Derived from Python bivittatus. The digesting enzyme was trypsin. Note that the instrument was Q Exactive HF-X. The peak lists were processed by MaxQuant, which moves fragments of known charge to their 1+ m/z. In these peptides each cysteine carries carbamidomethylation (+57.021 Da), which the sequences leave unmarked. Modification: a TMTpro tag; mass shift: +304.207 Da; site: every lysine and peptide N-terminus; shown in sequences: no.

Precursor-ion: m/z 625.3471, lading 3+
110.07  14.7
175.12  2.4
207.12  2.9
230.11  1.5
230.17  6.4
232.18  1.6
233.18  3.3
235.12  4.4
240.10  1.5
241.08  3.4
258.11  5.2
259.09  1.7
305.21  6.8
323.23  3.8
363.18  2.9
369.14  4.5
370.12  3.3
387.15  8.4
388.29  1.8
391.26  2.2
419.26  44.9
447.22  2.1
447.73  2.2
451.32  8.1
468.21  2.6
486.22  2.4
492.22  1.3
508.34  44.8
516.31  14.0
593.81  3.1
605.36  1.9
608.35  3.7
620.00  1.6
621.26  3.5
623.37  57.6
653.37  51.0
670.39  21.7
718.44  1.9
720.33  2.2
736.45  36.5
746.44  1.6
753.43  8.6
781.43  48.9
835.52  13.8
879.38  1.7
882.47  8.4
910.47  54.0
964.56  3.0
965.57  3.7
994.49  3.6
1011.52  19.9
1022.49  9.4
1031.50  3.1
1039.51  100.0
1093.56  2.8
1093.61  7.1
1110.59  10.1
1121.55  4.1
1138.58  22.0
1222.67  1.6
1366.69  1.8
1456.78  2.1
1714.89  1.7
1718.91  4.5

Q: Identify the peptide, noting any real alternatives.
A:
* NPHQEEVIN[+0.9840]GK: near certain

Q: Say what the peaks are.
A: 1039.51 b6; 623.37 y3; 910.47 b5; 653.37 b3; 781.43 b4; 419.26 b1; 508.34 y2; 736.45 y4; 1138.58 b7; 1011.52 a6; 110.07 imm H; 516.31 b2; 835.52 y5; 1110.59 a7; 1022.49 b6-NH3; 753.43 a4; 882.47 a5; 387.15 internal-QEE; 451.32 y1; 1093.61 y7; 305.21 whole tag; 258.11 internal-QE; 369.14 internal-QEE-H2O; 235.12 internal-PH; 1121.55 b7-NH3; 621.26 internal-PHQEE; 241.08 internal-EE-H2O; 964.56 y6; 363.18 internal-PHQ; 207.12 internal-PH-CO; 486.22 internal-QEEV; 391.26 a1; 720.33 internal-PHQEEV; 447.73 b5-NH3 2+ isotope; 447.22 b5-NH3 2+; 718.44 y4-H2O; 605.36 y3-H2O; 1366.69 b9; 259.09 internal-EE; 240.10 internal-QE-H2O; 230.11 internal-QE-CO; 492.22 internal-PHQE

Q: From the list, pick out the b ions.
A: b1, b2, b3, b4, b5, b6, b7 and b9.

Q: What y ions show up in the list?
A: y1, y2, y3, y4, y5, y6 and y7.

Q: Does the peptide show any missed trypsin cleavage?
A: No missed cleavages.

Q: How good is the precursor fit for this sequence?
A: Error +0.2 ppm vs. calculated m/z 625.3470.